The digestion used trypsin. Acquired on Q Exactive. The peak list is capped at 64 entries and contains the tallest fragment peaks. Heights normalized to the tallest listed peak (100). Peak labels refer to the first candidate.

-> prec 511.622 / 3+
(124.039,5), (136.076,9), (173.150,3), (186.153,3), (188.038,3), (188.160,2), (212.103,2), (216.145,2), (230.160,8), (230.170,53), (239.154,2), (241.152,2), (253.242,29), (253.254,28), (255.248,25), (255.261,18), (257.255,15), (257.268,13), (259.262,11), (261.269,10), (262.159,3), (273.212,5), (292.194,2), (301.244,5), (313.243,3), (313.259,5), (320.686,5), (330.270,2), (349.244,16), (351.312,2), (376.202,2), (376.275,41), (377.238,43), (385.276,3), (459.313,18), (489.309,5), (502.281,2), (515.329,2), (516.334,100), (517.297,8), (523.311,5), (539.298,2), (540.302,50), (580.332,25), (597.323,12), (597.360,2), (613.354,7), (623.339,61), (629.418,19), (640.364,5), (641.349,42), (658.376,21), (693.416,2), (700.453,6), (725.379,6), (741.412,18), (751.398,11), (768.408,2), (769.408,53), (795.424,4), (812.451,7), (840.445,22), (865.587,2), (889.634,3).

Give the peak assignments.
y1 at 376.275 | y2 at 523.311 | y2++ at 262.159 | y3 at 580.332 | y4 at 693.416 | b1 at 377.238 | b2 at 540.302 | b3 at 641.349 | b4 at 769.408 | b5 at 840.445 | y2-CH4SO at 459.313 | y2-CH4SO++ at 230.160 | y3-CH4SO at 516.334 | y4-CH4SO at 629.418 | y5-CH4SO at 700.453 | b3-H2O at 623.339 | b4-H2O at 751.398 | a1 at 349.244 | a3 at 613.354 | a4 at 741.412 | a5 at 812.451 | imm Y at 136.076 | whole tag at 230.170

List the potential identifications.
[+229.1629]-FYTQALGM[+15.9949]K[+229.1629]
Certainty: firm, 99%

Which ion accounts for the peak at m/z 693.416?
Peak at m/z 693.416, assigned y4: the last 4 residues (LGMK), charge 1+.

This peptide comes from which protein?
lactoylglutathione lyase (KIW84_040171, A0A9D5AMM0, Pisum sativum), residues 33 to 41.

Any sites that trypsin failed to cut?
The peptide contains none.

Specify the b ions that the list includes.
b1, b2, b3, b4 and b5.